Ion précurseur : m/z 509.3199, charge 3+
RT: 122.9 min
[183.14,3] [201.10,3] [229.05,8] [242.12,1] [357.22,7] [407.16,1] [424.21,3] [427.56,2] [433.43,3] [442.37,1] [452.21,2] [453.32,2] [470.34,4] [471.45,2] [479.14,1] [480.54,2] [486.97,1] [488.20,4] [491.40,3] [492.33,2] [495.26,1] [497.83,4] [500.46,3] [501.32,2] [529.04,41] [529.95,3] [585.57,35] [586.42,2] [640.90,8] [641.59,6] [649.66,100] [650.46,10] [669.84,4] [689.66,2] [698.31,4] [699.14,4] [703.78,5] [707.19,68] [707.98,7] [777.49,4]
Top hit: IDQLPLFRIGLIK, 99%
Molecular formula: C73H124N18O17; Mass error: -0.9 ppm; Explained intensity: 73%; Cleavages seen: 5 of 12; Source protein: Surfactin synthase subunit 1 (srfAA, P27206); Position in protein: 2200-2212; Taxon: Bacillus subtilis; Stretches of unproven order: L6-K13
Peaks accounted for:
[183.14,3](n/a) [201.10,3](a2+) [229.05,8](b2+) [242.12,1](n/a) [357.22,7](b3+) [407.16,1](n/a) [424.21,3](n/a) [427.56,2](n/a) [433.43,3](n/a) [442.37,1](n/a) [452.21,2](n/a) [453.32,2](n/a) [470.34,4](b4+) [471.45,2](b4+ 13C) [479.14,1](n/a) [480.54,2](y8++) [486.97,1](n/a) [488.20,4](n/a) [491.40,3](n/a) [492.33,2](n/a) [495.26,1](n/a) [497.83,4](n/a) [500.46,3](n/a) [501.32,2](n/a) [529.04,41](y9++) [529.95,3](n/a) [585.57,35](y10++) [586.42,2](n/a) [640.90,8](n/a) [641.59,6](n/a) [649.66,100](y11++) [650.46,10](n/a) [669.84,4](n/a) [689.66,2](n/a) [698.31,4](n/a) [699.14,4](n/a) [703.78,5](n/a) [707.19,68](y12++) [707.98,7](n/a) [777.49,4](n/a)

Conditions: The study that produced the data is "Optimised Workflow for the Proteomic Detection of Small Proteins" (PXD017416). This sample is of Bacillus subtilis subsp. subtilis str. 168 origin. The sample: strain: 168 trp+; material: cells; extract: Lys-C digest; method: LTQ Orbitrap Elite, CID. The fragments were produced by CID. MS2 resolution: low (0.5 m/z tolerance).